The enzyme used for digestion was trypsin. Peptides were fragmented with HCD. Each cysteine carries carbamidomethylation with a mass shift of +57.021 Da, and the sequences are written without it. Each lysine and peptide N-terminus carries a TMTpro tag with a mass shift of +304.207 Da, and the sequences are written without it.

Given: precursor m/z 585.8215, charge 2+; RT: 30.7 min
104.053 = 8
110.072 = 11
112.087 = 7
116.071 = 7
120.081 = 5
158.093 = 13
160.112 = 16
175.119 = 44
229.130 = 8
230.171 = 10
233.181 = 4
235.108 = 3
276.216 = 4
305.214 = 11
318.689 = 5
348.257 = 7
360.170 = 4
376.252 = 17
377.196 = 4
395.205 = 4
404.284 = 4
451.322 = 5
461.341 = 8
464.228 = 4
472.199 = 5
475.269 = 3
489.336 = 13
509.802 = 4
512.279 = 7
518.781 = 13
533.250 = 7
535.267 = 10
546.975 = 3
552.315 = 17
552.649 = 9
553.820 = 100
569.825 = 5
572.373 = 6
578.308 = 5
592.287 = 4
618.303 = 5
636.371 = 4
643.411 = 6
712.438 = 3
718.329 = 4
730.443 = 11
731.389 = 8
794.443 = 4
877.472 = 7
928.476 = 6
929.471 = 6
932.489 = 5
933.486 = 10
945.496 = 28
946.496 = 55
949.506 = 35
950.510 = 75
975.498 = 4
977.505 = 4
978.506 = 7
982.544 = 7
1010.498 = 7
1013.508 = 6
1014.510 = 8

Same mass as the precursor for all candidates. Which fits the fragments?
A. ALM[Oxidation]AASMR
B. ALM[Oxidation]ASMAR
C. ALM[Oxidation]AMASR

The answer is B.

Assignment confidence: confident
Ion assignments: Imm-M = 104.053, Imm-R-NH3 = 112.087, y1-NH3 = 158.093, y1 = 175.119, y2-NH3 = 229.130, tag ion = 305.214, a1 = 348.257, y3-NH3 = 360.170, b1 = 376.252, y3 = 377.196, a2 = 461.341, y4 = 464.228, b2 = 489.336, y5 = 535.267, precursor-CH4SO 2+ = 553.820, b3-CH4SO = 572.373, y6-CH4SO = 618.303, b3 = 636.371, b4-CH4SO = 643.411, b5-CH4SO = 730.443, y7-CH4SO = 731.389, b5 = 794.443, b7-H2O = 978.506